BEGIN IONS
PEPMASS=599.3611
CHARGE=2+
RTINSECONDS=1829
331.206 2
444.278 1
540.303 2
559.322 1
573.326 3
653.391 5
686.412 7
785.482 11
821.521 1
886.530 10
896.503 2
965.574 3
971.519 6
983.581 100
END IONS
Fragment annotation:
mz,ion
983.581,y9+
785.482,y7+
886.530,y8+
686.412,y6+
653.391,int PTVLEI
965.574,y9-H2O+
573.326,y5+
540.303,int PTVLE
444.278,y4+
Potential peptides:
* TIPTVLEIPSK [very strong]
Monoisotopic mass: 1196.7016 Da; Explained intensity: 92%; Cleavages seen: 6 of 10; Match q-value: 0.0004

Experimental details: Source species: Phytophthora nicotianae. Recorded for this sample: material: zoospore flagella membrane fraction; time: zoospore stage; medium: V8 liquid medium, then 2% water agar for 7 days, zoospores released in water; extract: membrane-enriched (Mem-PER), SDS-PAGE gel band in-gel tryptic digest. The proteins were cleaved with trypsin. Analysis was carried out on timsTOF Pro.